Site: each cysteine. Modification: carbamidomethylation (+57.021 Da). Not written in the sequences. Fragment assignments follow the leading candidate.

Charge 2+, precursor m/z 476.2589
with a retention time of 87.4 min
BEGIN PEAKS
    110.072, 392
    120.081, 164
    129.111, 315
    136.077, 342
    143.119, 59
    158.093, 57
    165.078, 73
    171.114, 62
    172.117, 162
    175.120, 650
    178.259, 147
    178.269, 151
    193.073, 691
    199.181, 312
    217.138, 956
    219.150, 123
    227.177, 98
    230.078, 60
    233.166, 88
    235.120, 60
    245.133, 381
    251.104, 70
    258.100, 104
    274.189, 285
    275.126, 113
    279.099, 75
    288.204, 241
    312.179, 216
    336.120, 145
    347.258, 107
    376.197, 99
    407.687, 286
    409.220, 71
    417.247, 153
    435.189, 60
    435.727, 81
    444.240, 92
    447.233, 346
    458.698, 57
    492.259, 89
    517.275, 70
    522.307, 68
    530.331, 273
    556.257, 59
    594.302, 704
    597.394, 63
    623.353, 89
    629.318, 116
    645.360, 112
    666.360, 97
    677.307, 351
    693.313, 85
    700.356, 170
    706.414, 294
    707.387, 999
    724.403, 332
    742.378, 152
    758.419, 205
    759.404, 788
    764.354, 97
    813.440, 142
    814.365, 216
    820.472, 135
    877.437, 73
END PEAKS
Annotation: 175.12 is y1, 376.20 is y3, 447.23 is y4, 594.30 is y5, 707.39 is y6, 820.47 is y7, 245.13 is b2, 158.09 is y1-NH3, 217.14 is a2, 120.08 is immonium F
Candidate peptides:
  MIIFASNR [0.99]
PTMs: none
Theoretical neutral mass: 950.5008 Da
Protein match: Probable peptide ABC transporter, substrate-binding protein (RHE_CH00175, Q2KDT6)
Residues: 543-550
Stretches of unproven order: S6-N7
Another precursor seems to contribute: LLTTIAYR, charge 2, m/z 475.79; its peaks: 227.18 is b2, 409.22 is y3, 522.31 is y4, 623.35 is y5, 724.40 is y6

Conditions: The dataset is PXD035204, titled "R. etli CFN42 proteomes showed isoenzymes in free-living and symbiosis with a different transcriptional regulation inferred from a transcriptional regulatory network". The sample was sourced from Rhizobium etli CFN 42. Sample details: strain: CFN42; material: bacteroids from root nodules; setting: symbiosis with Phaseolus vulgaris; time: 18 days post-inoculation. The digest was prepared with trypsin. The measurements used LTQ as the mass spectrometer and HCD for fragmentation.